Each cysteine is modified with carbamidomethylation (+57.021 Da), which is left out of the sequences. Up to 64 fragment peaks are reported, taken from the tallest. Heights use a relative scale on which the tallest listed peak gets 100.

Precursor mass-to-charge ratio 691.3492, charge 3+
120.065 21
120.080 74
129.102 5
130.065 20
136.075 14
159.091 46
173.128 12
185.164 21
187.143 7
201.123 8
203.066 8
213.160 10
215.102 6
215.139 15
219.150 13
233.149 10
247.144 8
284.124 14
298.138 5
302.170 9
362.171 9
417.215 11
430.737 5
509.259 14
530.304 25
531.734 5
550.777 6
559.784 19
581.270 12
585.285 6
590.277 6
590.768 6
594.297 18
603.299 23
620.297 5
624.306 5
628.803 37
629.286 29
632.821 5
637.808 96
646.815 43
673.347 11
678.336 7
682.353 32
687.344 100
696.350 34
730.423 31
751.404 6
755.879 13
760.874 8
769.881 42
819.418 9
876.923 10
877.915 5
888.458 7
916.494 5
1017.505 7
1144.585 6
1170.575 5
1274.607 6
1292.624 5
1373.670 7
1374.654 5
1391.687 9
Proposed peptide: LVSNHSLHETSSVFVDSLT
Probability correct: 99%
Mass error: +1.7 ppm | Matched intensity: 65% | Bond coverage: 13 of 18 | Species: Homo sapiens | Measured neutral mass: 2071.026 Da | Specificity: one end was not made by the enzyme | Order taken from the database: L1-V2, S3-L7
Explained peaks: 120.065 = y1; 120.080 = imm(F); 173.128 = internal SL-CO; 185.164 = a2; 201.123 = internal SL; 203.066 = internal DS; 213.160 = b2; 215.102 = internal VD; 215.139 = y2-H2O; 219.150 = internal VF-CO; 233.149 = y2; 247.144 = internal VF; 302.170 = y3-H2O; 362.171 = internal FVD; 509.259 = b9 2+; 550.777 = b10-H2O 2+; 559.784 = b10 2+; 594.297 = b11-H2O 2+; 603.299 = b11 2+; 637.808 = b12-H2O 2+; 646.815 = b12 2+; 687.344 = b13-H2O 2+; 696.350 = b13 2+; 751.404 = b7; 760.874 = b14-H2O 2+; 769.881 = b14 2+; 819.418 = b15 2+; 876.923 = b16 2+; 877.915 = y16-H2O 2+; 888.458 = b8; 1017.505 = b9; 1274.607 = b12-H2O; 1292.624 = b12; 1373.670 = b13-H2O; 1374.654 = b13-NH3; 1391.687 = b13

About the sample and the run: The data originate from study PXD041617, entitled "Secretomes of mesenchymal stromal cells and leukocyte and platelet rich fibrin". Sample species: Homo sapiens. Recorded for this sample: material: L-PRF conditioned medium; extract: conditioned medium, 3 kDa ultrafiltration. The proteins were cleaved with trypsin. MS instrument: LTQ Orbitrap Elite | fragmentation: HCD.